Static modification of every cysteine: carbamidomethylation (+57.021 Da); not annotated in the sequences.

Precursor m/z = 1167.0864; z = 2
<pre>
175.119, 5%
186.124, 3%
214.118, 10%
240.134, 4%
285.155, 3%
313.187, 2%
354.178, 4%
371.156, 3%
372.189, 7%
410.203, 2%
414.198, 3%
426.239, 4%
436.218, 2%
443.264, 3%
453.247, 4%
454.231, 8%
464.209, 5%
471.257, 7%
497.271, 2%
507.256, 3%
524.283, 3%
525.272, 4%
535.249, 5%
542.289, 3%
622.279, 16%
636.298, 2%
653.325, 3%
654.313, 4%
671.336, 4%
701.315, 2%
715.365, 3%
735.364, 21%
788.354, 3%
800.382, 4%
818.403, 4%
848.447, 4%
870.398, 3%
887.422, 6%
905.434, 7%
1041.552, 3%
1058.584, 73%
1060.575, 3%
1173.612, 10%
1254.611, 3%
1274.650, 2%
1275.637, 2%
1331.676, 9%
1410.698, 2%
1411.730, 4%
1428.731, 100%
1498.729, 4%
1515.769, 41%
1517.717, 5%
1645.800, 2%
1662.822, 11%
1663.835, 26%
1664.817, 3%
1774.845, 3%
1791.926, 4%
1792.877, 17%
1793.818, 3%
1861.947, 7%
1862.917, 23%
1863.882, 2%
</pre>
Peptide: GTVNVAEFSPGTDPLILSASSDR [0.99]
Modifications: none
Chemical formula: C100H161N27O37
Theoretical neutral mass: 2332.1547 Da
Error: +1.5 ppm
Intensity explained: 80%
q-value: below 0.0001
Source protein: Uncharacterized protein (SMACR_07649, A0A8S8ZT73)
Position in protein: 325-347
Protein's organism: Sordaria macrospora
Precursor neutral mass: 2332.158 Da
Stretches of unproven order: G1-N4, P14-L15, S20-D22
Peak annotations:
* 1428.73 = y14
* 1058.58 = y10
* 1515.77 = y15
* 1862.92 = y18
* 735.36 = y7
* 622.28 = y6
* 1662.82 = y16
* 214.12 = internal-VN
* 1173.61 = y11
* 1331.68 = y13
* 454.23 = b5-NH3
* 471.26 = b5
* 372.19 = b4
* 905.43 = b9
* 887.42 = b9-H2O
* 175.12 = y1
* 464.21 = y4
* 535.25 = y5
* 800.38 = b8-H2O
* 654.31 = b7-NH3
* 671.34 = b7
* 818.40 = b8
* 848.45 = y8
* 354.18 = b4-H2O
* 240.13 = b3-H2O
* 525.27 = b6-NH3
* 453.25 = b5-H2O
* 1498.73 = y15-NH3
* 542.29 = b6
* 524.28 = b6-H2O
* 653.33 = b7-H2O
* 186.12 = internal-VN-CO
* 1774.85 = y17-NH3
* 414.20 = internal-NVAE
* 443.26 = a5
* 1041.55 = y10-NH3
* 285.16 = internal-NVA
* 371.16 = internal-PGTD
* 313.19 = internal-VNV
* 1645.80 = y16-NH3
* 1274.65 = y12

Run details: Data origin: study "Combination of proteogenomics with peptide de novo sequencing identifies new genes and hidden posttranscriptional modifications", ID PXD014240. The material is from Sordaria macrospora. Recorded for this sample: strain: R19027 (wild type); genotype: wild type; genome: PRJNA391581; material: mycelium; time: 7 days; medium: BMM liquid medium; method: trypsin digestion, pH 8. Protease: trypsin.